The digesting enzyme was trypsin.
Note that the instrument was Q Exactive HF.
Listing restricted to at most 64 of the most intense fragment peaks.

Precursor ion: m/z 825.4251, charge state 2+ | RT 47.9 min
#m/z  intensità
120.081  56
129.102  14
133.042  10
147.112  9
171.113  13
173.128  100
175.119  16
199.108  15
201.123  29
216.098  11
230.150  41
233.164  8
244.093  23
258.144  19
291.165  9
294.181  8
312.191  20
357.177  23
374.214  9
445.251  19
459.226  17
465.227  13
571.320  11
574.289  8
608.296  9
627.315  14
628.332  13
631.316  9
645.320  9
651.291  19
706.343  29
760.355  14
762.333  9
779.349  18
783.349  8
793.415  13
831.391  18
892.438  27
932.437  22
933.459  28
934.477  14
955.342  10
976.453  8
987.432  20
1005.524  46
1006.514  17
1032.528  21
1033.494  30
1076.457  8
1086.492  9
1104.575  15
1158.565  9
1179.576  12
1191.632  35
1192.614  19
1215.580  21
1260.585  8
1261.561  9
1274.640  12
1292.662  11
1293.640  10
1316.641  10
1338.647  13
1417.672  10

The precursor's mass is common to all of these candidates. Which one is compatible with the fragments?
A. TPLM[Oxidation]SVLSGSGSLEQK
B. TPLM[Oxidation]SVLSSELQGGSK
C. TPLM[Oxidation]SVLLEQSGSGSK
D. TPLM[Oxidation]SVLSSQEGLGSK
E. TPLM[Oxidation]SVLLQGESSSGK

Choose E, TPLM[Oxidation]SVLLQGESSSGK.

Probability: 99%
Fragment matches: y1 147.112; y3 291.165; y5 465.227; y7 651.291; y8 779.349; y9 892.438; y10 1005.524; y11 1104.575; y12 1191.632; y13 1338.647; b2 199.108; b3 312.191; b4 459.226; b6 645.320; y1-H2O 129.102; y8-NH3 762.333; b3-H2O 294.181; b6-H2O 627.315; a2 171.113